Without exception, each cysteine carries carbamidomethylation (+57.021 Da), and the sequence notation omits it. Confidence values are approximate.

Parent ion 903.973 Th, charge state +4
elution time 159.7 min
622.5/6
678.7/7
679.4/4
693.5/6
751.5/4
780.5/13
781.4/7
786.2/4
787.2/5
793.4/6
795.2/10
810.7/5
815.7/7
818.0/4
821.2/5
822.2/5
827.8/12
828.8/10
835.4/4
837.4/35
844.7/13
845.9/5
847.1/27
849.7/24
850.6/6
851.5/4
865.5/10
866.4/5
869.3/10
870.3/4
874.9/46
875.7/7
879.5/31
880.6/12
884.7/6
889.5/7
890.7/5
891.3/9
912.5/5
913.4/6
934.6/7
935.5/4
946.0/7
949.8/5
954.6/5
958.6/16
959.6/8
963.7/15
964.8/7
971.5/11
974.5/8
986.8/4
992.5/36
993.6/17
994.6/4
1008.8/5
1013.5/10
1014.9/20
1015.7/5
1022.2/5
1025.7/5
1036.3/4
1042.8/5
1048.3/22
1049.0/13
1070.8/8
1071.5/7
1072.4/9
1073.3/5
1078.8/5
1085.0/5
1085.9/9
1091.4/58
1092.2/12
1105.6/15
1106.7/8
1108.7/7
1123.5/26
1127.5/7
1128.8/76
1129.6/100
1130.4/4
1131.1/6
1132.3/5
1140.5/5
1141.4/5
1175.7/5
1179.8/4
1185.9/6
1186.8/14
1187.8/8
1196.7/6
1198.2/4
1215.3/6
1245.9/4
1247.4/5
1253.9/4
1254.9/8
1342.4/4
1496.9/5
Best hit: TQIETELKEICKDVLDILDNHLIVSATTGESK
Estimated confidence: very high, 99%
Modifications: only the fixed ones
Monoisotopic mass: 3611.8604 Da
Intensity explained: 40%
Backbone bonds with an ion: 11 of 31
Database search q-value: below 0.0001
Neutral mass: 3611.863 Da
Order not fixed by the main ion series: T1-I3, T5-E6, L7-D13, L15-D16, I17-H21, A26-K32
Annotated peaks: 693.5 (y7); 780.5 (y8); 781.4 (y8 iso1); 795.2 (b13++); 844.7 (b14++); 849.7 (y16++); 874.9 (b22+++); 879.5 (y9); 880.6 (y9 iso1); 958.6 (b16++); 963.7 (y18++); 971.5 (y26+++); 992.5 (y10); 993.6 (y10 iso1); 1013.5 (y19++); 1048.3 (y28+++); 1091.4 (y29+++); 1105.6 (y11); 1106.7 (y11 iso1); 1128.8 (y30+++ or b19++)

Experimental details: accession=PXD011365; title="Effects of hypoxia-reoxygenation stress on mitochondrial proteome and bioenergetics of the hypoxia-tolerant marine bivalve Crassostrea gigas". The material is from Magallana gigas. Experimental condition: material: gill mitochondria; extract: phosphoprotein-enriched mitochondrial proteins. Proteins were subjected to digestion with trypsin. The fragments were produced by CID. Fragment masses are of low resolution, good to about 0.5 m/z.